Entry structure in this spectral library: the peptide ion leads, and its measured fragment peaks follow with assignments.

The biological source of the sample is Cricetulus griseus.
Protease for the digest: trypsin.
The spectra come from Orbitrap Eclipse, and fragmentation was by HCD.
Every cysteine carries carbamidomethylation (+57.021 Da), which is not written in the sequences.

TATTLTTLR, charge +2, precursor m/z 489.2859
```text
120.0811  22
129.1026  47
130.0865  14
136.0760  13
145.0975  70 (a2)
147.1131  25
173.0925  59 (b2)
175.1082  8 (internal-TT-CO)
175.1194  20 (y1)
183.1496  8
185.0925  11 (internal-TT-H2O)
203.1031  10 (internal-TT)
228.1349  8
274.1406  9 (b3)
357.1779  10 (b4-H2O)
372.2256  12 (y3-NH3)
385.2333  16
389.2520  13 (y3)
394.2388  12 (y7-H2O²⁺)
429.7570  15 (y8-H2O²⁺)
439.2312  20
471.2757  9
480.2891  36
570.2722  57
571.2686  19
584.3607  8
603.3839  58 (y5)
683.3560  15
686.2866  57
692.4180  14
703.4209  10
704.4313  60 (y6)
731.4288  17
780.4086  9
783.3397  9
791.4863  9
805.4789  100 (y7)
830.4969  10
848.5081  46
876.5162  7 (y8)
```
Conf.: 0.99

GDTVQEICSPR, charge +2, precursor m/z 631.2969
```text
129.1023  40
136.0758  39
173.1285  13
175.1190  21 (y1)
187.1443  7
201.1236  9
216.1345  12
226.1188  10
256.0930  25 (b3-H2O)
272.1721  11 (y2)
274.1038  28 (b3)
284.1608  16
327.1667  19
355.1619  17 (b4-H2O)
359.2043  17 (y3)
417.2200  10
436.2087  13 (y7-H2O²⁺)
445.2108  10 (y7²⁺)
519.2352  32 (y4)
521.7681  9
555.2358  8
582.7932  16
644.3484  8
664.9507  10
665.2842  8
737.4056  24
759.3748  12
761.3615  59 (y6)
783.3640  9
803.9124  12
846.4066  34
872.3949  17 (y7-NH3)
889.4200  100 (y7)
898.3913  13
901.4153  10
959.4916  9
988.4886  9 (y8)
996.4210  7
1044.4573  8
1045.4597  35
```
Conf.: 0.99